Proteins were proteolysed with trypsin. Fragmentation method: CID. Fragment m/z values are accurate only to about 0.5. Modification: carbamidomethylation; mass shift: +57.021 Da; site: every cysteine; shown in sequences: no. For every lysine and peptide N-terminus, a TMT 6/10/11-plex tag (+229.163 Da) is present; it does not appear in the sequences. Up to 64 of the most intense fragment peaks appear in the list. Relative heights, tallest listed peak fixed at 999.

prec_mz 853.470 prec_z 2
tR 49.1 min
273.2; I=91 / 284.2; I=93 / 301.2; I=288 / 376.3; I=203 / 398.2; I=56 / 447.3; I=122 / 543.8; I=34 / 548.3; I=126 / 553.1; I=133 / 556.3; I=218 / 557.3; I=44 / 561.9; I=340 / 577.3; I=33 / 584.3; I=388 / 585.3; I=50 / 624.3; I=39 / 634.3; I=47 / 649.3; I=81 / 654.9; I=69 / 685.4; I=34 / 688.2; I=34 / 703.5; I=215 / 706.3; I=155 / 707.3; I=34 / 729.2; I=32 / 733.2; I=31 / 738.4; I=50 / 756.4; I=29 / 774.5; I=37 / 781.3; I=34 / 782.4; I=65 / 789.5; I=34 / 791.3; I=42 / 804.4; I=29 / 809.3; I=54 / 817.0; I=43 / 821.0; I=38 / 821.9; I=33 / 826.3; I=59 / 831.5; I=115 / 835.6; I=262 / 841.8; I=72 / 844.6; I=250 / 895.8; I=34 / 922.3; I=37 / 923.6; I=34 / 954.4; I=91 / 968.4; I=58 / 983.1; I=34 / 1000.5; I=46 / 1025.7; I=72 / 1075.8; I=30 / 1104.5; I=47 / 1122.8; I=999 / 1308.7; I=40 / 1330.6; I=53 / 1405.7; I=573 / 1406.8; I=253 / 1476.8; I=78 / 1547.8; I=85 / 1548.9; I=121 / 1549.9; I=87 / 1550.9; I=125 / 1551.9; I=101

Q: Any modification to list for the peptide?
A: No modification to report.

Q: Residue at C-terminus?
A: It is lysine (K).

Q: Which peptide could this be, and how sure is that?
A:
1) APWPGDFGTTAK (prob. 0.98)

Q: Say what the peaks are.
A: y1 at 376.3, y2 at 447.3, y3 at 548.3, y4 at 649.3, y5 at 706.3, y7 at 968.4, y9 at 1122.8, y9^2 at 561.9, y10 at 1308.7, y10^2 at 654.9, y11 at 1405.7, y11^2 at 703.5, b1 at 301.2, b2 at 398.2, b3 at 584.3, b5 at 738.4, b7 at 1000.5, b11 at 1330.6, y9-H2O at 1104.5, a1 at 273.2, a3 at 556.3, prec-H2O^2 at 844.6, b3 iso1 at 585.3, y5 iso1 at 707.3, y11 iso1 at 1406.8

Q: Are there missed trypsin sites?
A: None.

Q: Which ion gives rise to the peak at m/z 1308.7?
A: Peak m/z 1308.7 -> y10: the last 10 residues (WPGDFGTTAK), charge 1+.

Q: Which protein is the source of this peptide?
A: Cadherin EGF LAG seven-pass G-type receptor 2 (CELSR2, Q9HCU4), residues 2788 to 2799.